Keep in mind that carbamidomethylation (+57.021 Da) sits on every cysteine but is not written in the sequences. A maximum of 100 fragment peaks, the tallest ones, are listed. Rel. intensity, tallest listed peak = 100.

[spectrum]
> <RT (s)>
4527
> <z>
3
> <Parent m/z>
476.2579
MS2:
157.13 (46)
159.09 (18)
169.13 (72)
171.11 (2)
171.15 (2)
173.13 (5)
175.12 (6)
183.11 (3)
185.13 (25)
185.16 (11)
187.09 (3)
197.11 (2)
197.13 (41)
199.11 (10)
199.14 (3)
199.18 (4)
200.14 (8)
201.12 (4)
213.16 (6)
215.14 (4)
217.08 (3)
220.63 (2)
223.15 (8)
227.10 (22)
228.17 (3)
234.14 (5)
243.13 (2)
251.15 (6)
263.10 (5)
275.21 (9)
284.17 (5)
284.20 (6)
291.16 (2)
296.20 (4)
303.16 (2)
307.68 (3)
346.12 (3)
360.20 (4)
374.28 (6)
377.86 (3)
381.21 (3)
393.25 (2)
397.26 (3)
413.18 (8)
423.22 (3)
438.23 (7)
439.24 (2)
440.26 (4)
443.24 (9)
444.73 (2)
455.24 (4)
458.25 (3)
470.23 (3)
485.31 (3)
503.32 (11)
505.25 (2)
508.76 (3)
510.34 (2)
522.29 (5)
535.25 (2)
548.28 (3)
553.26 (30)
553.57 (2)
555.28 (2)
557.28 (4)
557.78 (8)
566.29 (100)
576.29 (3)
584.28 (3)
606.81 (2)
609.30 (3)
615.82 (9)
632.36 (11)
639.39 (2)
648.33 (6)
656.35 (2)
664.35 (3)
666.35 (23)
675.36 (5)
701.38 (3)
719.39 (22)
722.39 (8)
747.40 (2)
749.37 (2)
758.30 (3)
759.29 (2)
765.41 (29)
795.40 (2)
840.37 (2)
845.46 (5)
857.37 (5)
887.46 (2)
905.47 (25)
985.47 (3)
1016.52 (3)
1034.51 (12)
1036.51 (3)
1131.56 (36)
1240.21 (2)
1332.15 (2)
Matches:
- VPVPEWSEEVKK (confidence 99%)
Formula: C66H103N15O20; Precursor error: +1.0 ppm; Explained intensity: 58%; Bonds covered: 10 of 11; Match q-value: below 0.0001; Observed mass: 1425.752 Da; Order taken from the database: none
What each peak is: [(159.09, "W immonium"), (169.13, "a2"), (197.13, "b2"), (199.11, "internal PE-CO"), (217.08, "internal SE"), (227.10, "internal PE"), (228.17, "internal VK"), (275.21, "y2"), (296.20, "b3"), (307.68, "y5-H2O++"), (346.12, "internal SEE"), (360.20, "y6++"), (374.28, "y3"), (377.86, "y9+++"), (393.25, "b4"), (413.18, "internal PEW"), (423.22, "internal PVPE"), (443.24, "y11+++"), (444.73, "y7-NH3++"), (485.31, "y4-H2O"), (503.32, "y4"), (508.76, "y8-H2O++"), (522.29, "b5"), (557.28, "y9-H2O++"), (557.78, "y9-NH3++"), (566.29, "y9++"), (606.81, "y10-H2O++"), (609.30, "internal PVPEW"), (615.82, "y10++"), (632.36, "y5"), (664.35, "y11++"), (701.38, "y6-H2O"), (719.39, "y6"), (758.30, "internal PEWSEE"), (795.40, "b7"), (887.46, "y7-H2O"), (905.47, "y7"), (1016.52, "y8-H2O"), (1034.51, "y8"), (1131.56, "y9")]

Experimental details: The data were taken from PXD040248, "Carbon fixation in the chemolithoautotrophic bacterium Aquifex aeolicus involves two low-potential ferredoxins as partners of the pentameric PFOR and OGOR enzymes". Material from Aquifex aeolicus was analysed. Recorded for this sample: strain: VF5; material: cells; medium: SME mineral medium with thiosulfate under H2/CO2; time: late exponential phase; extract: total protein extract (5% SDS), S-Trap digestion. The peptides result from digestion with trypsin. The instrument in this experiment was Q Exactive; ions were fragmented by HCD.